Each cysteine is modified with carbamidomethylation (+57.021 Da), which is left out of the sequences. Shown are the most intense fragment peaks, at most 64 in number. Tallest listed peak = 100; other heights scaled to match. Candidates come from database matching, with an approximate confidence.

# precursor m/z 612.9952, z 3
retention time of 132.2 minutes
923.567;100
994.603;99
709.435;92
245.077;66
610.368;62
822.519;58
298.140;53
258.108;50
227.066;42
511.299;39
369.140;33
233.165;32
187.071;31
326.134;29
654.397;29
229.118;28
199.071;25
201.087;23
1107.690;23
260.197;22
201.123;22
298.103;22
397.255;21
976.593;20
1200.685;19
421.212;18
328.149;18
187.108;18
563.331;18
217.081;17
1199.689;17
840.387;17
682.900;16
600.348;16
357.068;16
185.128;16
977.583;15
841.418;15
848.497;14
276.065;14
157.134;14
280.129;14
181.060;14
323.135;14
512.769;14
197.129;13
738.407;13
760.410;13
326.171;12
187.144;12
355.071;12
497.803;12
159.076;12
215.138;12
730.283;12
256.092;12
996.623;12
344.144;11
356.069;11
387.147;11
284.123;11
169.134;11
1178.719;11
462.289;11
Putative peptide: EDVEGEALATLVVNHIK
How sure: almost certain, 99%
Modified residues: none
Monoisotopic mass: 1835.9629 Da
Bond coverage: 13 of 16
Source protein: Chaperonin GroEL (groEL, O67943)
Residues: 252-268
Measured neutral mass: 1835.964 Da
Termini: one end was not made by the enzyme
Residues the ladder does not order: E1-D2, G5-E6, I16-K17
Ion assignments: 157.134 = internal AL-CO; 159.076 = internal EG-CO; 185.128 = internal AL; 187.071 = internal EG; 187.144 = internal TL-CO; 197.129 = internal TL-H2O; 201.087 = internal EA; 201.123 = internal VE-CO; 215.138 = internal TL; 217.081 = a2; 227.066 = b2-H2O; 229.118 = internal VE; 245.077 = b2; 258.108 = internal GEA; 260.197 = y2; 326.134 = b3-H2O; 344.144 = b3; 387.147 = internal EGEA; 397.255 = y3; 462.289 = y8(2+); 497.803 = y9(2+); 511.299 = y4; 610.368 = y5; 682.900 = y13(2+); 709.435 = y6; 730.283 = b7; 738.407 = y14-H2O(2+); 822.519 = y7; 923.567 = y8; 976.593 = y9-H2O; 977.583 = y9-NH3; 994.603 = y9; 1107.690 = y10; 1178.719 = y11

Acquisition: The specimen is from Aquifex aeolicus. Experimental condition: strain: VF5; material: cells; medium: SME mineral medium with thiosulfate under H2/CO2; time: late exponential phase; extract: total protein extract (5% SDS), S-Trap digestion. Proteins were proteolysed with trypsin. Peptides were fragmented with HCD and the spectra were recorded on Q Exactive.